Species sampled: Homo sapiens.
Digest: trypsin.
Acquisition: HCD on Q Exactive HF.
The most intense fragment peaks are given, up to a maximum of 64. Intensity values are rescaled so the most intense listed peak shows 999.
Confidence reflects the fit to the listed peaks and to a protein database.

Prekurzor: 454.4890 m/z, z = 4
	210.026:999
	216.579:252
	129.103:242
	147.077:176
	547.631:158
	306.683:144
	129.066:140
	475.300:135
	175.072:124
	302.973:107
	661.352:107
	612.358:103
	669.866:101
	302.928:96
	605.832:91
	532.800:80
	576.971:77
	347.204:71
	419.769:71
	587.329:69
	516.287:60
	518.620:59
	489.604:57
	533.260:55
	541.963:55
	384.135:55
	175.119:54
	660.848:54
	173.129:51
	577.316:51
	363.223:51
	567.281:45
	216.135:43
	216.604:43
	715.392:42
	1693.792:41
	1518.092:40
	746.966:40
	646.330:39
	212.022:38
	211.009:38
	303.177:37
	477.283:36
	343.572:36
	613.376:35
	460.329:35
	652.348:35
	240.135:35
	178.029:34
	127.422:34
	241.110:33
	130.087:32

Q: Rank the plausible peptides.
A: SSSSKQEQDLLHKTAR
Match probability: 99%
Close rivals: none found

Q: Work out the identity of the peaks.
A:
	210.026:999 unknown
	216.579:252 unknown
	129.103:242 unknown
	147.077:176 a2
	547.631:158 y14 3+
	306.683:144 y5 2+
	129.066:140 unknown
	475.300:135 y4
	175.072:124 b2
	302.973:107 unknown
	661.352:107 y11-NH3 2+
	612.358:103 y5
	669.866:101 y11 2+
	302.928:96 unknown
	605.832:91 y10 2+
	532.800:80 y9-NH3 2+
	576.971:77 unknown
	347.204:71 y3
	419.769:71 y7 2+
	587.329:69 unknown
	516.287:60 unknown
	518.620:59 y13 3+
	489.604:57 y12 3+
	533.260:55 unknown
	541.963:55 unknown
	384.135:55 unknown
	175.119:54 y1
	660.848:54 y11-H2O 2+
	173.129:51 unknown
	577.316:51 unknown
	363.223:51 y6 2+
	567.281:45 unknown
	216.135:43 unknown
	216.604:43 unknown
	715.392:42 unknown
	1693.792:41 unknown
	1518.092:40 unknown
	746.966:40 unknown
	646.330:39 unknown
	212.022:38 unknown
	211.009:38 unknown
	303.177:37 unknown
	477.283:36 y8 2+
	343.572:36 unknown
	613.376:35 unknown
	460.329:35 unknown
	652.348:35 unknown
	240.135:35 unknown
	178.029:34 unknown
	127.422:34 unknown
	241.110:33 unknown
	130.087:32 unknown

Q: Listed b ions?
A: b2.

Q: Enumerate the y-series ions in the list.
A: y1, y3, y4, y5, y6, y7, y8, y10, y11, y12, y13 and y14.